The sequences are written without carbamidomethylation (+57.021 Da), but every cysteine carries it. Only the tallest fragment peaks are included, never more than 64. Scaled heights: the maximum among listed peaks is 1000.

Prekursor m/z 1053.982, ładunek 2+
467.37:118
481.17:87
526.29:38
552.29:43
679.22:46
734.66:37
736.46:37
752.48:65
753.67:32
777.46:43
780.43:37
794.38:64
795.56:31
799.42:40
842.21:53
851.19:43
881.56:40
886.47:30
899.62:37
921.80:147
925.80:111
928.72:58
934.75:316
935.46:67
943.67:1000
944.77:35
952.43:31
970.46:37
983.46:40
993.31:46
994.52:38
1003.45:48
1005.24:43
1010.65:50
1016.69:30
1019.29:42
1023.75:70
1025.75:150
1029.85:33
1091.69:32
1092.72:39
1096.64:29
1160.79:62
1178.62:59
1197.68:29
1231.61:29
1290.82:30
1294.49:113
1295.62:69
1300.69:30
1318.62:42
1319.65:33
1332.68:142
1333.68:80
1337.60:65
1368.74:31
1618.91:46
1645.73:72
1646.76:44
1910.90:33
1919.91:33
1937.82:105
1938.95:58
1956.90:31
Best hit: QDANSASTPGSPLSPTEYER
Certainty: fairly high
Alternatives: none
Mods: none
Molecular formula: C87H135N25O36
Calculated mass: 2105.9502 Da
Intensity explained: 14%
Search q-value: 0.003
Annotation:
467.37	y3
794.38	y6
881.56	y7
1091.69	y9
1178.62	y10
1332.68	y12
777.46	y6-17
1096.64	b12-17
795.56	y6 13C
1333.68	y12 13C

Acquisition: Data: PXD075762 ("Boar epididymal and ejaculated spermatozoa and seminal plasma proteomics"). Sample organism: Sus scrofa domesticus. Digestion protease: trypsin. Fragmentation: CID; instrument: LTQ Orbitrap Velos. Fragments were measured at unit resolution, so match them within 0.5 m/z.